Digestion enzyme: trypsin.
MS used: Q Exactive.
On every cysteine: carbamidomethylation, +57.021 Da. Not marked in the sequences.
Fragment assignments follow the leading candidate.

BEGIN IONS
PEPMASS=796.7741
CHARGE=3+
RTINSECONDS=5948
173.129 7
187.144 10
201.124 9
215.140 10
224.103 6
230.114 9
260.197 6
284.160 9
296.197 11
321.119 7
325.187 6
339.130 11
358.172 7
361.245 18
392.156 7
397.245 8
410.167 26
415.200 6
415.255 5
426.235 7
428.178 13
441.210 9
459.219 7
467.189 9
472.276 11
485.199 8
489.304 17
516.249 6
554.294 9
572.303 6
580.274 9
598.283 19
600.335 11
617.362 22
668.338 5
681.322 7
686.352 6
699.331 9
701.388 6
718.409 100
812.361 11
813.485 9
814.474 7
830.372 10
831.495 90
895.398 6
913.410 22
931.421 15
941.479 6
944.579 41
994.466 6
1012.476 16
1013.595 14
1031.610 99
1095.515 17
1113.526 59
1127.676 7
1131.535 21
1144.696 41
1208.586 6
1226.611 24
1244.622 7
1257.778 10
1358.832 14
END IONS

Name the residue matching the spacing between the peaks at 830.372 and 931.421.
Between the peaks lies a gap of 101.049, matching threonine (T), for which the residue mass is 101.048.

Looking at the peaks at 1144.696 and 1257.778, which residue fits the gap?
Difference 113.082, in line with leucine or isoleucine (L/I) (residue mass 113.084).

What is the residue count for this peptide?
23 residues in total.

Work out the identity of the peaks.
173.13 = internal TV-CO | 187.14 = internal IT-CO | 201.12 = internal TV | 215.14 = internal IT | 230.11 = internal TQ | 260.20 = y2 | 339.13 = b4-H2O | 358.17 = internal TQQ | 361.25 = y3 | 410.17 = b5-H2O | 415.26 = internal TVTL | 426.24 = internal PSAGI | 428.18 = b5 | 459.22 = internal TQQT | 467.19 = b6-H2O | 472.28 = y4-NH3 | 485.20 = b6 | 489.30 = y4 | 580.27 = b7-H2O | 598.28 = b7 | 600.34 = y5-NH3 | 617.36 = y5 | 681.32 = b8-H2O | 699.33 = b8 | 701.39 = y6-NH3 | 718.41 = y6 | 812.36 = b9-H2O | 813.49 = y7-H2O | 814.47 = y7-NH3 | 830.37 = b9 | 831.50 = y7 | 913.41 = b10-H2O | 931.42 = b10 | 944.58 = y8 | 1012.48 = b11-H2O | 1013.60 = y9-H2O | 1031.61 = y9 | 1113.53 = b12-H2O | 1127.68 = y10-NH3 | 1131.54 = b12 | 1144.70 = y10 | 1226.61 = b13-H2O | 1244.62 = b13 | 1257.78 = y11 | 1358.83 = y12

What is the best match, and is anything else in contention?
1) DGPSAGITMTVTLLSLLTQQTIK [high, 99%]

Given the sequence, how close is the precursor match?
Error in ppm: +1.0 (calculated m/z 796.7733).